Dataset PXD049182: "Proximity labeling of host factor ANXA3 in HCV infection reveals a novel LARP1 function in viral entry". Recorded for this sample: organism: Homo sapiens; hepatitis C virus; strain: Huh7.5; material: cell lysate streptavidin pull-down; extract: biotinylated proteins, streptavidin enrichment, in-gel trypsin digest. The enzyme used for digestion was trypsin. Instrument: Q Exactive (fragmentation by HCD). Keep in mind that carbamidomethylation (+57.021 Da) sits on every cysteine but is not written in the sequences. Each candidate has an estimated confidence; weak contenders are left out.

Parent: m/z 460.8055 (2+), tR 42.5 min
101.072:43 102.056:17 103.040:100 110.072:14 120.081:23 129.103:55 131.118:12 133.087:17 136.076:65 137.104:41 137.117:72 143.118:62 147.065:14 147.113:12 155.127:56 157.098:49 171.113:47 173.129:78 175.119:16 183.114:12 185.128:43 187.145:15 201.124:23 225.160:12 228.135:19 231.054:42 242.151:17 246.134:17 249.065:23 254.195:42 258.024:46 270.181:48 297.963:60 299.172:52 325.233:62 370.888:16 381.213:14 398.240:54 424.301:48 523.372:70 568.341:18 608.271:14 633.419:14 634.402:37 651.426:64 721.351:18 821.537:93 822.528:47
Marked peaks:
ion	m/z
y1 +K[Label:13C(6)15N(2)]	155.127
y2 +V	254.195
y3 +A	325.233
y4 +V	424.301
y5 +V	523.372
y6 +Q	651.426
y8 +GL	821.537
b2 +VG	157.098
b3 +L	270.181
b4 +Q	398.240
y1-H2O	137.117
y6-NH3	634.402
b4-NH3	381.213
a2	129.103
int. GLQ	299.172
imm. Q	101.072
Plausible peptides:
1. VGLQVVAVK[Label:13C(6)15N(2)], 0.99
Calculated mass: 919.5946 Da; Precursor mass error: +2.0 ppm; Share of listed intensity explained: 47%; Cleavages seen: 8 of 8; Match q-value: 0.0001; Precursor neutral mass: 919.596 Da